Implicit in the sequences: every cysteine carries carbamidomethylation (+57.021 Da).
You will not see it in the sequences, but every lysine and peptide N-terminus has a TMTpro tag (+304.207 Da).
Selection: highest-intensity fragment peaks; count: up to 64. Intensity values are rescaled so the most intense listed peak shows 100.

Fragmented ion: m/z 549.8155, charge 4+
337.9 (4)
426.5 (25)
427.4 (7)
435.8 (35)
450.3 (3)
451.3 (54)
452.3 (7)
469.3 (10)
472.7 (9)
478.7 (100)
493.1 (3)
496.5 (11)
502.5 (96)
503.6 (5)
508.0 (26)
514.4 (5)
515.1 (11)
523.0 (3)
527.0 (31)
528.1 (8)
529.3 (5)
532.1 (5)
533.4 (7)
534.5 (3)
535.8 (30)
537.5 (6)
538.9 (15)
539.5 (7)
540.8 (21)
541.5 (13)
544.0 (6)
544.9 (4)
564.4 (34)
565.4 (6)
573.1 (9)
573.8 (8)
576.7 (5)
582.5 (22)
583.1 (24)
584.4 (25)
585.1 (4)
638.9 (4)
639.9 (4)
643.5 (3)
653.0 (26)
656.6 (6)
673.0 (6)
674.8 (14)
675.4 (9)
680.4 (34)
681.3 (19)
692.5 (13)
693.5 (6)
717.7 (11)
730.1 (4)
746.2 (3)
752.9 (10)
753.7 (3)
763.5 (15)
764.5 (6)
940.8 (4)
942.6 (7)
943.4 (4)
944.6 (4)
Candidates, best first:
#1 KDAEN(deam)HEAQLK - 0.98
Elemental formula: C77[13C]21H161N19[15N]6O30
Monoisotopic mass: 2195.2368 Da
Error: -1.8 ppm
Backbone bonds with an ion: 8 of 10
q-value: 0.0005
Protein match: Nuclear migration protein nudC (NUDC, Q9Y266)
Protein positions: 123-133
Taxon: Homo sapiens
Measured neutral mass: 2195.233 Da
Order not fixed by the main ion series: K1-D2, A3-E4
Ions assigned:
435.8: b6+++
451.3: y1
452.3: y1 M+1
478.7: b7+++
502.5: b8+++
527.0: b4++
564.4: y2
565.4: y2 M+1
573.1: y7++
584.4: b5++
653.0: b6++
673.0: y9++
675.4: y3-NH3
692.5: y3
693.5: y3 M+1
717.7: b7++
752.9: b8++
763.5: y4
764.5: y4 M+1

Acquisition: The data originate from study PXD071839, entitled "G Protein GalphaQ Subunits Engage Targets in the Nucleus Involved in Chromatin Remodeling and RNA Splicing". Organism of origin: Homo sapiens. Sample conditions: strain: HEK293A; material: cells; extract: streptavidin pulldown of biotinylated proteins; multiplexed conditions: Galphaq(Q209L)-TurboID, Galphaq(wild type)-TurboID, TurboID-CaaX control. The protease used was trypsin. The instrument was Orbitrap Fusion, and the fragmentation method was CID. Fragment m/z values are accurate only to about 0.5.